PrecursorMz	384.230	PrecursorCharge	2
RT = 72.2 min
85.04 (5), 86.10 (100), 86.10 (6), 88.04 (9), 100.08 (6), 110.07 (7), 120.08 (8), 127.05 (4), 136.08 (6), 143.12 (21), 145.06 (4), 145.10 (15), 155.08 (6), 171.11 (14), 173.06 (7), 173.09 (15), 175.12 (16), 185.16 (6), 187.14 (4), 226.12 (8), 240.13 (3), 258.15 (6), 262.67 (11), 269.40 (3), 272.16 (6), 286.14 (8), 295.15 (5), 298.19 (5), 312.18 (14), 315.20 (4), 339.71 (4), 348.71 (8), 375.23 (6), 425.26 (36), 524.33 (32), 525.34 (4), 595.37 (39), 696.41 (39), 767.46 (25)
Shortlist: {"ATAVLHR": 0.99}
Modifications: none
Elemental formula: C33H58N12O9
Share of listed intensity explained: 82%
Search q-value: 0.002
From protein: Plexin-B2 (Plxnb2, B2RXS4)
Location: 383-389
Species: Mus musculus
Cleavage: one end was not made by the enzyme
Residues the ladder does not order: none
Peak assignments: y1 (175.12); y2 (312.18); y3 (425.26); y4 (524.33); y4^2 (262.67); y5 (595.37); y5^2 (298.19); y6 (696.41); y6^2 (348.71); b2 (173.09); y2-NH3 (295.15); y6-H2O^2 (339.71); b2-H2O (155.08); b3-H2O (226.12); a2 (145.10); prec-H2O^2 (375.23); prec (767.46); internal AV-CO (143.12); internal AV (171.11); internal TAV (272.16); Imm-L/I (86.10); Imm-H (110.07)

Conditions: Material from Mus musculus was analysed. The protein sample was treated with trypsin for digestion. Run on Orbitrap Exploris 480, fragmented with HCD.